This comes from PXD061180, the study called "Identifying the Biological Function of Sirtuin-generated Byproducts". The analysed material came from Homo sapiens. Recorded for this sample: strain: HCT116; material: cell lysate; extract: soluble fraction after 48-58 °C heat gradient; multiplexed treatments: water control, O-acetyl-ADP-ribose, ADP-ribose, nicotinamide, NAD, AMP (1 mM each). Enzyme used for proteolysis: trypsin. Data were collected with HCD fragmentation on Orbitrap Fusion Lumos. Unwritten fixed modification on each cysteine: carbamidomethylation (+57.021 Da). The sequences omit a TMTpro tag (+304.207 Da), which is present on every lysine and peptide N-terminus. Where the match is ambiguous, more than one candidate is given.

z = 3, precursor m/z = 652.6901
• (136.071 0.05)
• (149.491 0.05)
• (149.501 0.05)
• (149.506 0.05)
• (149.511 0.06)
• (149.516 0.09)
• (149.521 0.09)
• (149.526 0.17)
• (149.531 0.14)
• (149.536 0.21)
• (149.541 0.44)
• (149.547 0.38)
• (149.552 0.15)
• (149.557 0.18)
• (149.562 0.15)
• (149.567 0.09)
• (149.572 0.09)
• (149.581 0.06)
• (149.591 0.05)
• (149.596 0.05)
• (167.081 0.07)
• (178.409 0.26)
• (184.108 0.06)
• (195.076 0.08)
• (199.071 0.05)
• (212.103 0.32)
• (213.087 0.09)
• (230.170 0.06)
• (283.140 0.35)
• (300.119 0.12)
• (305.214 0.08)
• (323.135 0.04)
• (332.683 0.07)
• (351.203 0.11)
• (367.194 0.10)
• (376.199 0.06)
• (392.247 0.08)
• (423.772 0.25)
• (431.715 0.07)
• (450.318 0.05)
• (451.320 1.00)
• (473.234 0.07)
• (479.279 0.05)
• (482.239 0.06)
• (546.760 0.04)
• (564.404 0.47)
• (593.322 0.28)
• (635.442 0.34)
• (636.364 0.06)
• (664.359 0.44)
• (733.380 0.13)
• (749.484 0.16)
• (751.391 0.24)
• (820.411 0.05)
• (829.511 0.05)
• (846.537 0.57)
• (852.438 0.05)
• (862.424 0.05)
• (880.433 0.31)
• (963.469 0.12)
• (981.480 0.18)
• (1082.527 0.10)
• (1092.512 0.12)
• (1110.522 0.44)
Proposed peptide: SSNASETEPNAIK, 99%
Formula: C70[13C]14H140N18[15N]4O30
Precursor error: +1.4 ppm
Cleavages seen: 12 of 12
Protein: Probable JmjC domain-containing histone demethylation protein 2C (JMJD1C, Q15652)
Location: 1496-1508
Protein's organism: Homo sapiens
Observed mass: 1955.048 Da
Residues whose order the peaks leave open: none
Marked peaks: 184.108 = int(PN-CO), 212.103 = int(PN), 283.140 = int(PNA), 305.214 = intact tag, 392.247 = b1, 423.772 = y5++, 451.320 = y1, 479.279 = b2, 564.404 = y2, 593.322 = b3, 635.442 = y3, 636.364 = a4, 664.359 = b4, 733.380 = b5-H2O, 749.484 = y4, 751.391 = b5, 829.511 = y5-NH3, 846.537 = y5, 852.438 = a6, 862.424 = b6-H2O, 880.433 = b6, 963.469 = b7-H2O, 981.480 = b7, 1082.527 = a8, 1092.512 = b8-H2O, 1110.522 = b8